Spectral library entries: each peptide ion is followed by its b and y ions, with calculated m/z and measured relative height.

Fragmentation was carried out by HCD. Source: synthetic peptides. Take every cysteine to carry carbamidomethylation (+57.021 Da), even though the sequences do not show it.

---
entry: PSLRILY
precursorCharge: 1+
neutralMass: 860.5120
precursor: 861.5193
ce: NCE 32
moz: [185.092, 298.176, 454.277, 564.350, 567.361, 677.434, 680.445]
height: [9.46, 14.87, 100.00, 14.87, 29.74, 12.16, 66.21]
label: ["b2", "b3", "b4", "y4", "b5", "y5", "b6"]

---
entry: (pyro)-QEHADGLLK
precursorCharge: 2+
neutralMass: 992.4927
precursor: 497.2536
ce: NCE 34
moz: [147.113, 241.082, 260.197, 311.117, 373.281, 377.216, 378.141, 430.302, 449.178, 545.329, 564.205, 616.366, 621.226, 734.310, 753.425, 847.394]
height: [75.98, 2.00, 34.01, 2.00, 2.00, 42.99, 54.98, 18.01, 23.00, 16.00, 31.01, 33.01, 100.00, 52.98, 3.00, 6.00]
label: ["y1", "b2", "y2", "b6++", "y3", "y7++", "b3", "y4", "b4", "y5", "b5", "y6", "b6", "b7", "y7", "b8"]

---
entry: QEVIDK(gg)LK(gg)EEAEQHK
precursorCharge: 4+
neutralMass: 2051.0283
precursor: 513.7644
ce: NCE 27
moz: [147.113, 258.108, 271.140, 284.172, 306.659, 357.177, 371.180, 412.230, 435.701, 470.261, 489.923, 528.266, 541.273, 547.609, 556.770, 565.960, 585.288, 598.983, 612.310, 613.312, 635.982, 641.997, 734.381, 741.353, 791.895, 848.437, 870.395]
height: [18.01, 18.01, 12.00, 12.00, 23.00, 10.00, 7.00, 11.00, 16.00, 5.00, 42.99, 93.02, 29.00, 7.00, 91.02, 100.00, 8.00, 42.99, 47.00, 79.00, 10.00, 7.00, 22.00, 18.99, 64.99, 22.00, 31.01]
label: ["y1", "b2", "y4++", "y2", "y5++", "b3", "y6++", "y3", "y7++", "b4", "y10+++", "y11+++", "y4", "b12+++", "y8++", "y12+++", "b5", "y13+++", "y5", "y9++", "b14+++", "y14+++", "y10++", "y6", "y11++", "y12++", "y7"]

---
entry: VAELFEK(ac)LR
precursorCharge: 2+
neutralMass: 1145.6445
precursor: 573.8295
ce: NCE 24
moz: [171.113, 175.119, 288.203, 300.155, 367.713, 413.239, 424.255, 458.309, 488.777, 524.295, 560.308, 587.351, 689.350, 734.420, 847.504, 859.456, 972.540, 976.546, 1047.583]
height: [41.99, 10.00, 11.00, 49.00, 8.00, 21.00, 5.00, 18.01, 16.00, 8.00, 8.00, 48.00, 3.00, 100.00, 50.00, 3.00, 3.00, 50.00, 17.00]
label: ["b2", "y1", "y2", "b3", "y5++", "b4", "y6++", "y3", "y7++", "y8++", "b5", "y4", "b6", "y5", "y6", "b7", "b8", "y7", "y8"]

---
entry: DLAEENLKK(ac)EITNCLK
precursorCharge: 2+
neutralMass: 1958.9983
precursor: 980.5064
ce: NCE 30
moz: [147.113, 229.118, 260.197, 300.155, 420.228, 429.198, 534.270, 635.318, 672.284, 748.402, 766.411, 785.368, 830.932, 866.451, 877.445, 1047.550, 1083.568, 1175.645, 1288.729, 1325.695]
height: [20.00, 77.00, 17.00, 74.02, 39.99, 17.00, 18.01, 72.02, 25.00, 26.00, 21.00, 46.00, 28.00, 48.00, 60.01, 100.00, 26.00, 85.01, 18.99, 20.00]
label: ["y1", "b2", "y2", "b3", "y3", "b4", "y4", "y5", "b6", "y6", "y12++", "b7", "y13++", "y14++", "y7", "y8", "b9", "y9", "y10", "b11"]

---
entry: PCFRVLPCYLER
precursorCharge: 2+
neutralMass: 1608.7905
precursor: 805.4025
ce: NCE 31
moz: [175.119, 258.091, 304.162, 405.159, 515.752, 561.260, 580.309, 597.283, 653.825, 660.329, 676.861, 773.413, 837.392, 950.476, 1030.496, 1049.545, 1193.559, 1306.644, 1435.686]
height: [100.00, 30.37, 5.06, 6.33, 22.79, 21.52, 6.33, 12.66, 5.06, 8.86, 24.05, 43.04, 74.71, 35.45, 8.86, 40.50, 13.93, 8.86, 39.23]
label: ["y1", "b2", "y2", "b3", "b8++", "b4", "y4", "b9++", "b10++", "b5", "y10++", "b6", "y6", "y7", "b8", "y8", "b9", "b10", "b11"]

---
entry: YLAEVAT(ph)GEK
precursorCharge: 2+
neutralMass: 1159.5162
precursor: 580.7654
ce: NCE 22
moz: [147.113, 277.155, 333.177, 348.192, 442.692, 477.234, 499.234, 514.191, 576.303, 585.228, 647.340, 684.296, 813.339, 884.376, 885.375, 997.460]
height: [4.00, 52.00, 3.00, 11.00, 4.00, 8.00, 3.00, 2.00, 5.00, 10.00, 2.00, 15.00, 14.00, 100.00, 32.01, 8.00]
label: ["y1", "b2", "y3", "b3", "y8++", "b4", "y9++", "y4", "b5", "y5", "b6", "y6", "y7", "y8", "b8", "y9"]

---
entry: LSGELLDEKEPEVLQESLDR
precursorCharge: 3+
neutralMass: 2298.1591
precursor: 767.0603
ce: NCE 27
moz: [175.119, 201.123, 258.145, 290.146, 387.187, 490.262, 500.271, 593.309, 606.311, 619.305, 670.833, 721.878, 728.383, 747.363, 776.909, 786.399, 843.913, 857.425, 860.447, 900.455, 905.459, 956.997, 959.516, 985.520, 1050.029, 1093.545, 1114.563, 1185.611, 1314.654]
height: [25.00, 34.01, 9.00, 9.00, 47.00, 26.00, 26.00, 33.01, 10.00, 58.01, 16.00, 28.00, 18.01, 100.00, 9.00, 27.00, 56.01, 14.00, 77.98, 77.98, 10.00, 48.00, 38.99, 9.00, 54.00, 58.01, 28.00, 85.01, 27.00]
label: ["y1", "b2", "b3", "y2", "b4", "y4", "b5", "y10++", "b11++", "y5", "b12++", "y12++", "b7", "y6", "b14++", "y13++", "y14++", "b8", "y7", "y15++", "b16++", "y16++", "y8", "b9", "y18++", "y19++", "b10", "y10", "y11"]